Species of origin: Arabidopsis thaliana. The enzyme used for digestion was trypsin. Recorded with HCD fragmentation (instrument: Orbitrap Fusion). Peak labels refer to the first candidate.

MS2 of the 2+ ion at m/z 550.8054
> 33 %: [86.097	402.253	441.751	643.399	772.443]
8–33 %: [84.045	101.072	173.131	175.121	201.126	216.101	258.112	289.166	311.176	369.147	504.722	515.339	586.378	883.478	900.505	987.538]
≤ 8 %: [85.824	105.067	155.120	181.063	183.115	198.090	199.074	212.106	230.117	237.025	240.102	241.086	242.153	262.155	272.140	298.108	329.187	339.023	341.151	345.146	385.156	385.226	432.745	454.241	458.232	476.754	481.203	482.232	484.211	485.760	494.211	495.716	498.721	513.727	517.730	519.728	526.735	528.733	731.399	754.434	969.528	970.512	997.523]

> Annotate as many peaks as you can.
y1 = 175.121, y2 = 289.166, y3 = 402.253, y4 = 515.339, y5 = 586.378, y6 = 643.399, y7 = 772.443, y8 = 900.505, y9 = 987.538, b2 = 201.126, b3 = 329.187, b4 = 458.232, y2-NH3 = 272.140, y3-NH3 = 385.226, y7-H2O = 754.434, y8-NH3 = 883.478, y8-H2O^2 = 441.751, y9-H2O = 969.528, y9-NH3 = 970.512, y9-NH3^2 = 485.760, b2-H2O = 183.115, b3-H2O = 311.176, a2 = 173.131, internal-SQ-H2O = 198.090, internal-SQ = 216.101, internal-QE-CO = 230.117, internal-QE-H2O = 240.102, internal-GAI = 242.153, internal-QE = 258.112, internal-SQE = 345.146, imm E-H2O = 84.045, imm L/I = 86.097, imm Q = 101.072

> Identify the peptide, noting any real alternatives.
LSQEGAIINR
Chance of being right: 99%

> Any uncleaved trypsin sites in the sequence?
Count: 0.